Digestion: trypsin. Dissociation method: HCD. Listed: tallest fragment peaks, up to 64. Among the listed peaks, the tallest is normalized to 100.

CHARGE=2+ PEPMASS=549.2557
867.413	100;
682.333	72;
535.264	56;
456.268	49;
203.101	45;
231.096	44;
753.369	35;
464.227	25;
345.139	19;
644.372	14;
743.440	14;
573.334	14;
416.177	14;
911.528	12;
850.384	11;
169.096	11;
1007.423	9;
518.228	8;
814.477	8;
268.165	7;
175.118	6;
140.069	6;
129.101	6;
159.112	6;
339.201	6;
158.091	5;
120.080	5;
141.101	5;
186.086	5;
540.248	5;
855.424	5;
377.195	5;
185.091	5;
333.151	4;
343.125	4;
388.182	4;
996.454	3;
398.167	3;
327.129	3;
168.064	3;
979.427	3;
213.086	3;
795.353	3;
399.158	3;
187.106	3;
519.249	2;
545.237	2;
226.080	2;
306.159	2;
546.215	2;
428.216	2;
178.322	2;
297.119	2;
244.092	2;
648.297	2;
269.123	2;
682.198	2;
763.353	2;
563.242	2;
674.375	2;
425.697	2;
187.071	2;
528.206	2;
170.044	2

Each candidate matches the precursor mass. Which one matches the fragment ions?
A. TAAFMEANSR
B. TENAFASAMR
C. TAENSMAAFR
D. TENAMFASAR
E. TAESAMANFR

B (TENAFASAMR). Number of matched b and y ions: 2 for A, 13 for B, 4 for C, 9 for D and 2 for E.

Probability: 99%
Peaks accounted for:
175.118,y1
306.159,y2
377.195,y3
464.227,y4
535.264,y5
682.333,y6
753.369,y7
867.413,y8
996.454,y9
231.096,b2
345.139,b3
416.177,b4
563.242,b5
158.091,y1-NH3
850.384,y8-NH3
425.697,y8-NH3 2+
979.427,y9-NH3
213.086,b2-H2O
327.129,b3-H2O
398.167,b4-H2O
545.237,b5-H2O
546.215,b5-NH3
203.101,a2
388.182,a4
540.248,parent-H2O 2+
186.086,int NA
226.080,int EN-H2O
244.092,int EN
120.080,imm. F